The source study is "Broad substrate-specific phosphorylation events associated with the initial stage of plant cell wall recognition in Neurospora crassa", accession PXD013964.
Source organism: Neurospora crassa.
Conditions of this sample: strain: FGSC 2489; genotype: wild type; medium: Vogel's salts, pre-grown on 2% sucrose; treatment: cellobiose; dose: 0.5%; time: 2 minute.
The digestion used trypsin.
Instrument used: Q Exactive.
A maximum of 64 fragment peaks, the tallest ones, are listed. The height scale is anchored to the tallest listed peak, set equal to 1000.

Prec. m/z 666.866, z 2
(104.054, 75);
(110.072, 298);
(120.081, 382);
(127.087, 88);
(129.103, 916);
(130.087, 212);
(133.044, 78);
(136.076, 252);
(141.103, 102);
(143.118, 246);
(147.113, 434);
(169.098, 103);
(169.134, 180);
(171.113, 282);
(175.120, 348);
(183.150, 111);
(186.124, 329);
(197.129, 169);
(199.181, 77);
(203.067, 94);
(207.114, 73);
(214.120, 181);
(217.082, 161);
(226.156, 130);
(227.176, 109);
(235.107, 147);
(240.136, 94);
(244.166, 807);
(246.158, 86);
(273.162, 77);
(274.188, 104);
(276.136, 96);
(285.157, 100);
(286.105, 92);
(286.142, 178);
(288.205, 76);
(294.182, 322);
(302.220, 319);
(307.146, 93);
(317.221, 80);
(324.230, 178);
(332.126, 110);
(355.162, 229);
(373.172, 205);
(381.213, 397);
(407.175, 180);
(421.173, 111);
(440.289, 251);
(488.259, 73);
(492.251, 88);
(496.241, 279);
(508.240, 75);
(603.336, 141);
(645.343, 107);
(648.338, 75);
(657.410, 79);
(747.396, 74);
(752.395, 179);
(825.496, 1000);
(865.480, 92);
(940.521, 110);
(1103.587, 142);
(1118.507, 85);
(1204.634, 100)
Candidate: KTYDPAAILNAR
Certainty: firm
Molecular formula: C59H97N17O18
Theoretical neutral mass: 1331.7197 Da
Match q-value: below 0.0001
Protein: KRR1 small subunit processome component (NCU07041, Q7S995)
Species: Neurospora crassa
Ion assignments: imm. Y (136.076), y1 (175.120), y2 (246.158), b4 (508.240), y6 (657.410), y8 (825.496), y9 (940.521), y10 (1103.587), y11 (1204.634)